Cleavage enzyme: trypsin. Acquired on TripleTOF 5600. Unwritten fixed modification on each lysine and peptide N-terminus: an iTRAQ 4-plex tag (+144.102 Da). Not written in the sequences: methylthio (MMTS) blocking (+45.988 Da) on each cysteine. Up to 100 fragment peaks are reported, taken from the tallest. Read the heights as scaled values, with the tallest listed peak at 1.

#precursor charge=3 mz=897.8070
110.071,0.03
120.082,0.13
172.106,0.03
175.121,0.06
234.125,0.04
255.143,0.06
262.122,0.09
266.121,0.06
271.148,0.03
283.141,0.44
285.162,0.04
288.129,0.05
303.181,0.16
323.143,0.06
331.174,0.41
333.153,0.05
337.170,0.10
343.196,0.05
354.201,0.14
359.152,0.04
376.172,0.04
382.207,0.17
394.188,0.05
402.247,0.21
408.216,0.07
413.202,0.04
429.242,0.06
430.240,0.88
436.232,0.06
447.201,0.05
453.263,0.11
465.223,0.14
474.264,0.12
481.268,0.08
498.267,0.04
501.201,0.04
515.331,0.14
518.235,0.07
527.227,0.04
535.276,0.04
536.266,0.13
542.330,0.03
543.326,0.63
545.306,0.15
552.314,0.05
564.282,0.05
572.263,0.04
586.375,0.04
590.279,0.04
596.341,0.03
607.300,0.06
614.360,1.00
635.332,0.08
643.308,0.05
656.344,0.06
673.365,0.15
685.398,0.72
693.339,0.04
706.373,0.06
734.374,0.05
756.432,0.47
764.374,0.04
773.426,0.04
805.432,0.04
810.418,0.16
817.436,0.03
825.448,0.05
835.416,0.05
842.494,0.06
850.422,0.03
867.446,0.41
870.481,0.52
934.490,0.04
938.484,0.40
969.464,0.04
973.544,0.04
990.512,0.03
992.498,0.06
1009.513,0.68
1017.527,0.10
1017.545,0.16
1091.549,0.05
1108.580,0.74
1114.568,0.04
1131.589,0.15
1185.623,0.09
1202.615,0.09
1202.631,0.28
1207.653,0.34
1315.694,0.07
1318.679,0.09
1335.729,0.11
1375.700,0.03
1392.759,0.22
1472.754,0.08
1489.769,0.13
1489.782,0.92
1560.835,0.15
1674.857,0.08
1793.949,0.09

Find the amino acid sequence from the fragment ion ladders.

Precursor m/z = 897.8070, charge = 3+, neutral mass = 2690.399 Da.

y series, C-terminal residue first, counted from water plus a proton (19.018):
y1 175.121: +156.103 = R
y 474.264: +299.143 = residues left unassigned
y 545.306: +71.042 = A
y 673.365: +128.059 = Q
y 810.418: +137.053 = H
y 867.446: +57.028 = G
y 938.484: +71.038 = A
y 1009.513: +71.029 = A
y 1108.580: +99.067 = V
y 1207.653: +99.073 = V
y 1335.729: +128.076 = Q
y 1392.759: +57.030 = G
y 1560.835: +168.076 = a gap that fits A + P (order open)
The gap from the last y ion to the whole peptide (MH+) is 1130.57, which corresponds to residues left unassigned

The b series goes from the N-terminus, and its starting value is a proton (1.007):
b 331.174: +330.167 = a gap that fits W, or A + D, or E + G, after taking off the terminal +144.10 (order open)
b 430.240: +99.066 = V
b 543.326: +113.086 = L/I
b 614.360: +71.034 = A
b 685.398: +71.038 = A
b 756.432: +71.034 = A
b 870.481: +114.049 = N
b 1017.545: +147.064 = F
b 1131.589: +114.044 = N
b 1202.631: +71.042 = A

The complement of y 1392.759 lies 97.02 from b 1202.631: P

Partial sequence: <gap 330.167>VLAAANFNAPGQVVAAGHQA<gap 299.143>R. Any L could be I.

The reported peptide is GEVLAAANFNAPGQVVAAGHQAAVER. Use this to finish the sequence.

Gap 330.167 -> [iTRAQ4plex]-GE (330.166)
Gap 299.143 -> AVE (299.148)
Total: 2690.401 Da calculated, 2690.399 Da from the precursor.

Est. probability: 99%
Matched peaks: 175.121 = y1 +R; 474.264 = y4 +AVE; 545.306 = y5 +A; 673.365 = y6 +Q; 810.418 = y7 +H; 867.446 = y8 +G; 938.484 = y9 +A; 1009.513 = y10 +A; 1108.580 = y11 +V; 1207.653 = y12 +V; 1335.729 = y13 +Q; 1392.759 = y14 +G; 1489.782 = y15 +P; 1560.835 = y16 +A; 1674.857 = y17 +N; 331.174 = b2 +GE; 430.240 = b3 +V; 543.326 = b4 +L; 614.360 = b5 +A; 685.398 = b6 +A; 756.432 = b7 +A; 870.481 = b8 +N; 1017.545 = b9 +F; 1131.589 = b10 +N; 1202.631 = b11 +A; 656.344 = y6-NH3; 850.422 = y8-NH3; 992.498 = y10-NH3; 1091.549 = y11-NH3; 1318.679 = y13-NH3; 1375.700 = y14-NH3; 1472.754 = y15-NH3; 596.341 = b5-H2O; 1114.568 = b10-NH3; 1185.623 = b11-NH3; 303.181 = a2; 402.247 = a3; 515.331 = a4; 283.141 = internal NAP; 333.153 = internal ANF; 382.207 = internal PGQV; 447.201 = internal ANFN; 552.314 = internal PGQVVA; 110.071 = imm H; 120.082 = imm F